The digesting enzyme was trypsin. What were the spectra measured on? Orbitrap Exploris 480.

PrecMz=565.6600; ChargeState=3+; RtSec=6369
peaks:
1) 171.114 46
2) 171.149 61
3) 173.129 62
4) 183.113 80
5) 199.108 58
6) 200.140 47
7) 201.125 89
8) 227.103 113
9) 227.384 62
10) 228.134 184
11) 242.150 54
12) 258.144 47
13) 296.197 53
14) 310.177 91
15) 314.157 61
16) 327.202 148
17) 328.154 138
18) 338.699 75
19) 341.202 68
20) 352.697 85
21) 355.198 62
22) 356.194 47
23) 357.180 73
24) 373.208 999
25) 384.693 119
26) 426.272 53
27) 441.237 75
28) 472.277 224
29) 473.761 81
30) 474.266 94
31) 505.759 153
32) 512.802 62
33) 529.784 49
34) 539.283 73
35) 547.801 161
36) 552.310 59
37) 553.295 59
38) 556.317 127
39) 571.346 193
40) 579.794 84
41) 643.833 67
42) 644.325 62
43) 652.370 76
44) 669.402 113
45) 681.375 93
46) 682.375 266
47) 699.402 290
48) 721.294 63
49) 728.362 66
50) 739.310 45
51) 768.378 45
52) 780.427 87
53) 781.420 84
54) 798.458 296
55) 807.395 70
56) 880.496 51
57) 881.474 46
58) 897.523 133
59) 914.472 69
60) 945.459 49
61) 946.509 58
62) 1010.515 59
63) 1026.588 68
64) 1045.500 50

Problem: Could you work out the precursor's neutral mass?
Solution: The expression (m/z − 1.00728) × 3 evaluates to 1693.958 Da.

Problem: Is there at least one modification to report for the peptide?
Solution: None to report.

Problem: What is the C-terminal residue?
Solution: K, that is, lysine.

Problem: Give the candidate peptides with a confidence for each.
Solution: VTIQNLEVVQVVPEK - near certain

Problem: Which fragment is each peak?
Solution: 173.13 [a2], 183.11 [b2-H2O], 199.11 [int(PE-CO)], 200.14 [int(NL-CO)], 201.13 [b2], 227.10 [int(PE)], 228.13 [int(NL)], 242.15 [int(IQ)], 258.14 [y2-H2O], 296.20 [b3-H2O], 327.20 [int(VVQ)], 341.20 [y6-H2O 2+], 355.20 [y3-H2O], 356.19 [int(IQN)], 357.18 [int(NLE)], 373.21 [y3], 426.27 [int(VVQV)], 472.28 [y4], 539.28 [b5-NH3], 556.32 [b5], 571.35 [y5], 652.37 [b6-NH3], 669.40 [b6], 682.38 [y6-NH3], 699.40 [y6], 780.43 [b7-H2O], 781.42 [b7-NH3], 798.46 [y7], 897.52 [y8], 1026.59 [y9]